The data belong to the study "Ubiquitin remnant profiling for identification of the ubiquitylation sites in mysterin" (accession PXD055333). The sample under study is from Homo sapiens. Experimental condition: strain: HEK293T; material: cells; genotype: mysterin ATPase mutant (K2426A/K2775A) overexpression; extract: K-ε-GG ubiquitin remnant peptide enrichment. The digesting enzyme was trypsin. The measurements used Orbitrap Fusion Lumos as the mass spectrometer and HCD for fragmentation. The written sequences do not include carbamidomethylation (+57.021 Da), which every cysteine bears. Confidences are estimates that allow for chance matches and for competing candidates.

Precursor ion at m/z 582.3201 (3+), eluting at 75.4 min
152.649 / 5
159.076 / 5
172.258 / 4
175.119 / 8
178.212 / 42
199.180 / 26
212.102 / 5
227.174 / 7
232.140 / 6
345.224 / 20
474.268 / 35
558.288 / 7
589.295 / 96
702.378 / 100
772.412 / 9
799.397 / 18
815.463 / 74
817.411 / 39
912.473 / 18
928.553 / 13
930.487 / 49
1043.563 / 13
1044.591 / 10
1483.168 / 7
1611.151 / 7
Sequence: SATK[+114.0429]DSLIIIDELGR
Match confidence: near certain
Molecular formula: C74H129N21O27
Calculated mass: 1743.9367 Da
Mass error: +1.0 ppm
Share of listed intensity explained: 86%
Bond coverage: 9 of 14
Source protein: DNA mismatch repair protein Msh2 (MSH2, P43246)
Observed mass: 1743.938 Da
Stretches of unproven order: S1-A2, T3-L7
Identified fragments:
m/z 175.119: y1
m/z 232.140: y2
m/z 345.224: y3
m/z 474.268: y4
m/z 589.295: y5
m/z 702.378: y6
m/z 815.463: y7
m/z 928.553: y8
m/z 159.076: b2
m/z 817.411: b7
m/z 930.487: b8
m/z 1043.563: b9
m/z 799.397: b7-H2O
m/z 912.473: b8-H2O
m/z 199.180: internal LI-CO
m/z 227.174: internal LI
m/z 558.288: internal K[+114.0429]DSL